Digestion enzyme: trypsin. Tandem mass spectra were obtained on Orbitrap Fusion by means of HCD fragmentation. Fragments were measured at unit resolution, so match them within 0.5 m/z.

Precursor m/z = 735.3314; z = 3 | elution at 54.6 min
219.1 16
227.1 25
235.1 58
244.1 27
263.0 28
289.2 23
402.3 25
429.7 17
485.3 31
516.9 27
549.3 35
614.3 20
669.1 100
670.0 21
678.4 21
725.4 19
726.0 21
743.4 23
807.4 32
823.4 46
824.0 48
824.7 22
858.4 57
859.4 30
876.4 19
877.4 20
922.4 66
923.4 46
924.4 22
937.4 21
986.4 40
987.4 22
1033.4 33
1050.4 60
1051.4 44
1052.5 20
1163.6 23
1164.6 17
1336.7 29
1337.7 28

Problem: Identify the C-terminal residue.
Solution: R, that is, arginine.

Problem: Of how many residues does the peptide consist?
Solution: A total of 18 residues.

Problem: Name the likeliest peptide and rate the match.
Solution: VYEEANSTFIQDEEM[Oxidation]LNR [0.99]

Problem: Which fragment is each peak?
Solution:
235.1 a2
263.0 b2
289.2 y2
402.3 y3
549.3 y4
678.4 y5
807.4 y6
876.4 b8-H2O
877.4 b8-NH3
922.4 y7
923.4 y7 isotope
1033.4 y8-NH3
1050.4 y8
1051.4 y8 isotope
1163.6 y9
1164.6 y9 isotope

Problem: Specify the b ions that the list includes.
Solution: b2.